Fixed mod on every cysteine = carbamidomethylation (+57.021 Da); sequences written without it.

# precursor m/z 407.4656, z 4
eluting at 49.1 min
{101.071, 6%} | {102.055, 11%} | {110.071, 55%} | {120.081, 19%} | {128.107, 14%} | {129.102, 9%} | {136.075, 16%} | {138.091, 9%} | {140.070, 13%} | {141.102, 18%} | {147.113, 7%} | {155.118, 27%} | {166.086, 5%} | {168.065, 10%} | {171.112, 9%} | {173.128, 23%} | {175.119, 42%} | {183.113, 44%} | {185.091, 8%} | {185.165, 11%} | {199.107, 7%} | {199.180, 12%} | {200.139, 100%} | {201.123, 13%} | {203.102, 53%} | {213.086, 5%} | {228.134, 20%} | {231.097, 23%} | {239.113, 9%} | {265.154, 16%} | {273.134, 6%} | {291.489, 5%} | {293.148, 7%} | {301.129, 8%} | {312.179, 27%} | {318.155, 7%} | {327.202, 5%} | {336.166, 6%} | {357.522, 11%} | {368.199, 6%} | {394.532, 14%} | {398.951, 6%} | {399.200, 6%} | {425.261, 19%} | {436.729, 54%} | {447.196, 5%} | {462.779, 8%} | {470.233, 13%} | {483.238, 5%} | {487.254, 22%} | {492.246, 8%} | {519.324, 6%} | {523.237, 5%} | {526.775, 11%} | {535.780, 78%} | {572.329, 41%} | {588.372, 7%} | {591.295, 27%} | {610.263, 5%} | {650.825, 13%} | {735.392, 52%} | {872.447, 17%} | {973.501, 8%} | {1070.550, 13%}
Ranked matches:
#1 NLVTEPTHYFIHR	very strong, 99%
PTMs: none; Elemental formula: C75H111N21O20; Calculated monoisotopic mass: 1625.8314 Da; Error: +1.1 ppm; Share of listed intensity explained: 77%; Cleavages seen: 10 of 12; From protein: Fibrous sheath-interacting protein 2 (FSIP2, Q5CZC0); Taxon: Homo sapiens
Assigned peaks:
E immonium	102.055
H immonium	110.071
F immonium	120.081
Y immonium	136.075
internal-PT-CO	171.112
internal-VT-CO	173.128
y1	175.119
internal-VT-H2O	183.113
internal-PT	199.107
a2	200.139
internal-VT	201.123
internal-TE-CO	203.102
internal-TE-H2O	213.086
b2	228.134
internal-TE	231.097
internal-TH	239.113
internal-HY-CO	273.134
y6(3+)	291.489
internal-HY	301.129
y2	312.179
internal-PTH-H2O	318.155
b3	327.202
internal-PTH	336.166
y8(3+)	357.522
y5(2+)	368.199
y3	425.261
y6(2+)	436.729
y7(2+)	487.254
y8-H2O(2+)	526.775
y8(2+)	535.780
y4	572.329
y9-H2O(2+)	591.295
y10(2+)	650.825
y5	735.392
y6	872.447
y7	973.501
y8	1070.550

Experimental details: Origin (species): Homo sapiens. The sample: material: ejaculated spermatozoa. Proteins were subjected to digestion with trypsin. The method of fragmentation was HCD.